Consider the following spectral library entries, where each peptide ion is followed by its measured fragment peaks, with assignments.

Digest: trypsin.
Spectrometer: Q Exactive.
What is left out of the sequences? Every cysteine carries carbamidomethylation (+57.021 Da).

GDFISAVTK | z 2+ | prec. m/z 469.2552
101.070	4	?
120.081	100	imm. F
127.051	14	?
129.103	21	y1-H2O
130.087	5	y1-NH3
136.076	9	?
143.118	2	?
145.061	4	a2
147.113	10	y1
159.077	6	internal SA
173.056	4	b2
175.119	6	?
183.114	4	?
199.181	7	?
201.124	5	y4-NH3++
205.102	2	?
213.124	2	?
230.150	5	y2-H2O
233.166	12	internal FI-CO
235.108	4	?
248.161	28	y2
254.150	5	internal ISA-H2O
258.145	6	internal SAV
261.160	3	internal FI
272.161	4	internal ISA
274.119	6	?
320.124	3	b3
341.184	2	?
343.236	2	?
347.230	7	y3
359.193	4	internal SAVT
387.202	4	?
401.220	3	?
418.267	3	y4
489.275	3	?
505.300	30	y5
602.367	4	?
618.382	11	y6
701.431	5	?
772.469	7	?
Assignment confidence: confident, 99%

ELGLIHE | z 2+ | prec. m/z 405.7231
104.154	7	?
109.101	7	?
110.072	96	imm. H
127.112	12	?
129.103	25	?
136.076	11	?
143.119	22	?
149.023	23	?
175.118	8	?
178.108	6	?
197.129	76	?
215.139	35	a2
225.124	13	b2-H2O
251.150	33	internal IH
285.120	100	y2
290.909	8	?
292.905	25	?
310.916	15	?
312.914	8	?
398.204	30	y3
443.395	17	?
481.314	9	?
568.307	13	y5
Assignment confidence: probable, 90%

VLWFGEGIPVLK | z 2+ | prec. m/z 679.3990
104.053	4	?
120.081	15	imm. F
129.103	5	y1-H2O
130.065	7	?
130.086	4	y1-NH3
132.081	8	?
141.103	5	?
147.113	7	y1
159.092	100	imm. W
169.134	9	internal PV-CO
170.060	8	?
185.165	32	a2
187.087	4	?
191.118	4	?
197.129	21	internal PV
213.160	14	b2
219.113	4	?
234.128	7	?
244.093	4	internal GEG
260.197	25	y2
272.177	4	internal LW-CO
289.134	14	?
300.172	5	internal LW
306.161	15	internal WF-CO
310.213	14	internal IPV
317.128	4	?
329.183	4	?
334.154	4	internal WF
391.161	5	internal FGEG
399.240	6	b3
456.318	92	y4
476.255	7	?
546.294	4	?
626.426	8	y6
674.338	9	?
812.487	30	y8
821.403	6	?
952.446	4	?
959.554	25	y9
1145.641	6	y10
Assignment confidence: confident, 99%

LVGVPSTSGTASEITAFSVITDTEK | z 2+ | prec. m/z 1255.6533
129.103	26	y1-H2O
147.113	4	y1
157.098	7	internal VG
167.082	8	internal PS-H2O
185.093	10	internal PS
185.165	60	a2
213.161	68	b2
228.099	3	?
250.118	3	?
268.129	16	internal PST-H2O
270.182	100	b3
276.156	3	y2
286.140	8	internal PST
341.255	32	a4
355.161	7	?
369.250	4	b4
373.172	3	internal PSTS
377.204	17	y3
492.231	13	y4
513.234	9	?
566.262	4	?
584.268	4	?
593.278	36	y5
602.279	3	?
706.361	29	y6
800.349	6	?
805.429	8	y7
818.357	10	?
892.462	24	y8
931.431	8	?
1039.534	19	y9
1103.528	3	?
1110.561	13	y10
1211.610	28	y11
1213.605	4	?
1324.704	6	y12
1325.692	7	?
1540.761	10	y14
1541.787	5	?
1611.799	6	y15
Assignment confidence: confident, 99%

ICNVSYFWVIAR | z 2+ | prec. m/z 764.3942
112.051	18	?
112.087	13	imm. R-NH3
120.081	66	imm. F
129.103	18	?
130.086	14	?
131.118	68	?
133.043	25	imm. C(cam)
136.076	55	imm. Y
147.113	19	?
157.133	16	?
158.092	11	y1-NH3
169.134	11	?
173.129	10	?
175.119	48	y1
186.124	13	?
215.140	53	?
223.108	10	?
246.129	14	a2
246.155	17	y2
274.122	49	b2
275.081	31	internal CN
317.176	12	?
372.869	9	?
388.167	33	b3
392.883	10	?
458.305	14	y4
470.330	11	?
644.385	11	y5
647.572	10	?
791.455	36	y6
917.969	12	?
954.510	24	y7
1041.554	99	y8
1042.542	58	?
1096.646	49	?
1140.612	32	y9
1254.644	100	y10
1365.655	16	?
1413.895	15	?
1420.491	12	?
Assignment confidence: confident, 99%